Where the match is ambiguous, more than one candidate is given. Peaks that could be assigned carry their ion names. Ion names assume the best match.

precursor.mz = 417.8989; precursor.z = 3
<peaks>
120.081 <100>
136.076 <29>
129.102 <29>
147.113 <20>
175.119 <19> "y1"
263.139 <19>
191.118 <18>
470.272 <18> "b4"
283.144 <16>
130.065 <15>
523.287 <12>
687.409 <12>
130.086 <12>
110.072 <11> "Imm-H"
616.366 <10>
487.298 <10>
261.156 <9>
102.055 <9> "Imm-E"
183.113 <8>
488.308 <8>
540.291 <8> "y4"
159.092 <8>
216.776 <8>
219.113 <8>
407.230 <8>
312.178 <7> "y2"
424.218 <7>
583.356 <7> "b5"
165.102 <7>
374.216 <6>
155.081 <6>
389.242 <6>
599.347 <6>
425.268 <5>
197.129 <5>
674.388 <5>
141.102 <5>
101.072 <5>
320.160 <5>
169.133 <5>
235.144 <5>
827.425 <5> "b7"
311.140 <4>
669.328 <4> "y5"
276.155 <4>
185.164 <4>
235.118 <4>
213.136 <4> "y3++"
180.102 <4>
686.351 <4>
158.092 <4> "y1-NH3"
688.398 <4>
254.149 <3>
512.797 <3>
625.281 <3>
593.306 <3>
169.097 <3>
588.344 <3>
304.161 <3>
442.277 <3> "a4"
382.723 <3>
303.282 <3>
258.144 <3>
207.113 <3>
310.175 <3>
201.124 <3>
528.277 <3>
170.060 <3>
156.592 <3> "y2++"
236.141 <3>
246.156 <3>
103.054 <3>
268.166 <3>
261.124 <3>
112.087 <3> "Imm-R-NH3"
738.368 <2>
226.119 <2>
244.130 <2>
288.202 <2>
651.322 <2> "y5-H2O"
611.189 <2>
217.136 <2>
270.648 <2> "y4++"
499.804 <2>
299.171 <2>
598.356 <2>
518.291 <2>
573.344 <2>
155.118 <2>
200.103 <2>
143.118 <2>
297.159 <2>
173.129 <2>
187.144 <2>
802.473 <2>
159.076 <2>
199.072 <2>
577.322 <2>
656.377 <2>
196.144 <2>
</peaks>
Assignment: LRAEIEN[Deamidated]LHR - probable, 85%
PTMs: deamidation on N7; Elemental formula: C53H90N18O17; Error: +1.4 ppm; Intensity explained: 16%

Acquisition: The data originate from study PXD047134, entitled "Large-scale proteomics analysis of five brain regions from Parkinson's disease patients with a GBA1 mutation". Taxonomy: Homo sapiens. Conditions of this sample: material: brain tissue; clinical group: control. The protease used was trypsin. Fragmentation: HCD; instrument: Q Exactive HF.